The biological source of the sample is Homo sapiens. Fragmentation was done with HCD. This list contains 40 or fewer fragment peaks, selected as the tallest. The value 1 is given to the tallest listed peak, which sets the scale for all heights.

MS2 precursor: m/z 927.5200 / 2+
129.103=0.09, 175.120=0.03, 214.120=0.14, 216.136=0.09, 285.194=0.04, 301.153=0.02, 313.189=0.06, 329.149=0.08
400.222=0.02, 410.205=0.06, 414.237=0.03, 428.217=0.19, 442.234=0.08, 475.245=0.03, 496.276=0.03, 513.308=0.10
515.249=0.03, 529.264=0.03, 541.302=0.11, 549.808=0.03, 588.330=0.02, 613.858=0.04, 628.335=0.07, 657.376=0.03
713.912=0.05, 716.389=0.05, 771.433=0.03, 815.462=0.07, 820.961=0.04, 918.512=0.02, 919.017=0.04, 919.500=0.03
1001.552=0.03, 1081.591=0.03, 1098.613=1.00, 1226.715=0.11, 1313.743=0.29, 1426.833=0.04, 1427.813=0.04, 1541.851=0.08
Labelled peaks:
y1 +R	175.120
y3 +NW	475.245
y4 +L	588.330
y5 +Q	716.389
y6 +V	815.462
y8 +SV	1001.552
y9 +P	1098.613
y9(2+)	549.808
y10 +K	1226.715
y10(2+)	613.858
y11 +S	1313.743
y11(2+)	657.376
y12 +I	1426.833
y12(2+)	713.912
y13 +N(deam)	1541.851
y13(2+)	771.433
y14(2+) +V	820.961
b3 +GGV	214.120
b4 +V	313.189
b5 +N(deam)	428.217
b6 +I	541.302
b7 +S	628.335
y9-NH3	1081.591
b5-H2O	410.205
a4	285.194
a5	400.222
a6	513.308
precursor-H2O(2+)	918.512
precursor-NH3(2+)	919.017
internal-SK	216.136
internal-SVVQ	414.237
Candidate sequences:
1. GGVVN(deam)ISKPSVVQLNWR - very high
Elemental formula: C83H136N24O24; Theoretical neutral mass: 1853.0159 Da; Precursor mass error: +5.1 ppm; Intensity explained: 87%; Protein match: Olfactomedin-4 (OLFM4, Q6UX06); Position in protein: 249-265; Stretches of unproven order: G1-V3, S10-V11, N15-W16